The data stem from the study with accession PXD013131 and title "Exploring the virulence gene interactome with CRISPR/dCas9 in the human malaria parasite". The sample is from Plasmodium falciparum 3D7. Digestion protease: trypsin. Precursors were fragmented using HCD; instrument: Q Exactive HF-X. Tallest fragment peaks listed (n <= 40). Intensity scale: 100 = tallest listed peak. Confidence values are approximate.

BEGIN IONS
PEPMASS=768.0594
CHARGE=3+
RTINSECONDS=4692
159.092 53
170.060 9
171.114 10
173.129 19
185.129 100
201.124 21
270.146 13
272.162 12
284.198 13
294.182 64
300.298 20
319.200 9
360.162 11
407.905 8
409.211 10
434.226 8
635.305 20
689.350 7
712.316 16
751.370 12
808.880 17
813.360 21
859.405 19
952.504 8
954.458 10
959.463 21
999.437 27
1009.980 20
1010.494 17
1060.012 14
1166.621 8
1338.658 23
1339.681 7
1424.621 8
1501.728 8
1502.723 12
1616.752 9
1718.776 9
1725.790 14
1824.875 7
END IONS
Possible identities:
1. IAVTSLTDYGDVIRYPEDFK, probability 99%
Modified residues: none
Molecular formula: C105H160N24O34
Theoretical neutral mass: 2301.1529 Da
Error: +1.5 ppm
Intensity explained: 60%
Backbone bonds with an ion: 12 of 19
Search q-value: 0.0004
Protein match: Endoplasmic reticulum-resident calcium binding protein (ERC, Q8IIR7)
Position in protein: 276-295
Order taken from the database: I1-A2, S5-L6, G10-D11, V12-I13, R14-Y15, P16-E17, F19-K20
Peaks accounted for:
mz,ion
294.182,y2
409.211,y3
635.305,y5
954.458,y7
1166.621,y9
1338.658,y11
1501.728,y12
751.370,y12^2
1616.752,y13
808.880,y13^2
859.405,y14^2
959.463,y16^2
1009.980,y17^2
185.129,b2
284.198,b3
171.114,int(AV)
173.129,int(VT-CO)
201.124,int(VT)
272.162,int(AVT)
1502.723,y12+i